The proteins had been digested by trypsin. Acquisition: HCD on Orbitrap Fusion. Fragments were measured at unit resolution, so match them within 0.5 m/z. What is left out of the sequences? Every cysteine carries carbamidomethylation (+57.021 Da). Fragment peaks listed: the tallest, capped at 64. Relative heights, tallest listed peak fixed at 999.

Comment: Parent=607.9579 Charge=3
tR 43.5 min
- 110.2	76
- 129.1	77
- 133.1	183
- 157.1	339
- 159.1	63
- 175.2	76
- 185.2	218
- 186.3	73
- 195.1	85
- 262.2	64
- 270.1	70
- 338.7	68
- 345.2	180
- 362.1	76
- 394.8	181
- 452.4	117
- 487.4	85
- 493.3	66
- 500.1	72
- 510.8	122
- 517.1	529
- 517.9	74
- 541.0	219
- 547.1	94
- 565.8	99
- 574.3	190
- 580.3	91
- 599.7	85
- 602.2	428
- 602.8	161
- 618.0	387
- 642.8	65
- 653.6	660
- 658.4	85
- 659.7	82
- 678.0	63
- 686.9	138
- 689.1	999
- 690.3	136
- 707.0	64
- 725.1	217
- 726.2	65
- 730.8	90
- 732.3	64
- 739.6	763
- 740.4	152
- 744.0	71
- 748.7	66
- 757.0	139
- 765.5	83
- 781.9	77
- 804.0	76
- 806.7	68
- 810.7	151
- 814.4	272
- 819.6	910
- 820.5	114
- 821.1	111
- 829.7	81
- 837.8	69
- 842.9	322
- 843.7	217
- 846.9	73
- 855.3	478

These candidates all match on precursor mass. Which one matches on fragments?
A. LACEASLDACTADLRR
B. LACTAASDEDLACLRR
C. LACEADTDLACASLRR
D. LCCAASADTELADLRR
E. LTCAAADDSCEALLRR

B

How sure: confident, 99%
Annotated peaks:
689.1 → y12^2
819.6 → y14^2
739.6 → y13^2
653.6 → y11^2
517.1 → y8^2 or b5
855.3 → y15^2
602.2 → parent-18^3
618.0 → y10^2
157.1 → a2 or y1-18
185.2 → b2
574.3 → y9^2 or b11^2
394.8 → y6^2
345.2 → b3
452.4 → y7^2
175.2 → y1